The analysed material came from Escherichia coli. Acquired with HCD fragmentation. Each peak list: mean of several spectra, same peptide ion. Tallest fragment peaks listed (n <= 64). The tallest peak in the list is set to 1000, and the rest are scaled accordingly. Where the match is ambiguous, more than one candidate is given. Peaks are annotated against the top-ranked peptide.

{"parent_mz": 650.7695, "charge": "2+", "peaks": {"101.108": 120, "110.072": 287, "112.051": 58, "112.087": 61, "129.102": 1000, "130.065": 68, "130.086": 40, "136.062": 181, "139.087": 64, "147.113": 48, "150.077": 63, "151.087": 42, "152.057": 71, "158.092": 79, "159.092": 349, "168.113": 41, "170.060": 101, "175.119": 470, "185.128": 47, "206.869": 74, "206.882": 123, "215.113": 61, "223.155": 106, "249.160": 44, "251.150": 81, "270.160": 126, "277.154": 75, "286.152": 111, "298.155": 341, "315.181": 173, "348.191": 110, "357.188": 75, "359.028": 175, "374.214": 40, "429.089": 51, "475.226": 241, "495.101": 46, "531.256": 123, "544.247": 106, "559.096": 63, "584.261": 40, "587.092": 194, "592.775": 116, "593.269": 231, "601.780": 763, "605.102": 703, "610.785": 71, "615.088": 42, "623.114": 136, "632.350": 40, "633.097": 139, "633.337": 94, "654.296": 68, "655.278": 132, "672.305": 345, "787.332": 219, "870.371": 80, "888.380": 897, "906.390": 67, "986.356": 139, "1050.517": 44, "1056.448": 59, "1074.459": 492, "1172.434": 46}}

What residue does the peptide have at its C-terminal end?
Residue: arginine (R).

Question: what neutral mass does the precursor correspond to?
1299.524 Da = 2 × (m/z − 1.00728).

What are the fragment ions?
175.119 = y1, 475.226 = y4, 986.356 = y8, 1172.434 = y9, 315.181 = b2, 531.256 = b4, 158.092 = y1-NH3, 544.247 = y5-H3PO4, 672.305 = y6-H3PO4, 787.332 = y7-H3PO4, 888.380 = y8-H3PO4, 1074.459 = y9-H3PO4, 298.155 = b2-NH3, 101.108 = a1, 601.780 = precursor-H3PO4++, 112.087 = Imm-R-NH3, 159.092 = Imm-W

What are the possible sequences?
{"KWTDQS(ph)GQDR": "almost certain, 99%"}

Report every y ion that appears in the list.
y1, y4, y8 and y9.

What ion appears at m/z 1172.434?
mz=1172.434; ion=y9; description=the last 9 residues (WTDQSGQDR), charge 1+

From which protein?
Single-stranded DNA-binding protein (ssb, P0AGE0), residues 88 to 97.